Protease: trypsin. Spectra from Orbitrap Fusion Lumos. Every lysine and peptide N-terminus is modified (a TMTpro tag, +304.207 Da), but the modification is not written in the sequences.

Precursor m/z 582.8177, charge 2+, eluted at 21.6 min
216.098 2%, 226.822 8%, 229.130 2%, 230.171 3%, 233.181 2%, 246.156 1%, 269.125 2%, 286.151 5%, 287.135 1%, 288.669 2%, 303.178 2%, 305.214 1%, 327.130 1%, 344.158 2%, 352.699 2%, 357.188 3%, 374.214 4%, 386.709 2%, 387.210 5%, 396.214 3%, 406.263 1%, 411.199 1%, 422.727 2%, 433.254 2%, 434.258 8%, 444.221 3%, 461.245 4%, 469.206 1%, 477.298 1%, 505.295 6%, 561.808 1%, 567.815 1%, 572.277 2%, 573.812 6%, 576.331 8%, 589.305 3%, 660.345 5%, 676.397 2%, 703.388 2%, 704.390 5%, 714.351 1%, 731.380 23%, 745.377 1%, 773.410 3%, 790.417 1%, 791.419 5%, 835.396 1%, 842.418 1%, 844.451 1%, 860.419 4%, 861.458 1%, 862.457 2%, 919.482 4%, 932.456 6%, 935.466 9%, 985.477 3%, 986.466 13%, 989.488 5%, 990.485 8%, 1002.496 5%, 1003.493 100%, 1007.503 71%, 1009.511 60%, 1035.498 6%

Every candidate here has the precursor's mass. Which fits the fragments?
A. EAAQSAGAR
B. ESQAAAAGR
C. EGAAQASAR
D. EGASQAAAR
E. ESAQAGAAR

EAAQSAGAR, listed as A. How many b and y ions match? 14 for A, 6 for B, 4 for C, 4 for D and 6 for E.

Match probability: 0.99
Peak assignments:
246.156 → y2
303.178 → y3
374.214 → y4
461.245 → y5
589.305 → y6
660.345 → y7
731.380 → y8
434.258 → b1
505.295 → b2
576.331 → b3
704.390 → b4
791.419 → b5
862.457 → b6
919.482 → b7
229.130 → y2-NH3
286.151 → y3-NH3
357.188 → y4-NH3
444.221 → y5-NH3
572.277 → y6-NH3
714.351 → y8-NH3
773.410 → b5-H2O
844.451 → b6-H2O
406.263 → a1
477.298 → a2
676.397 → a4
573.812 → parent-H2O++
216.098 → SAG internal
269.125 → AQS-H2O internal
287.135 → AQS internal
344.158 → QSAG internal
305.214 → cleaved tag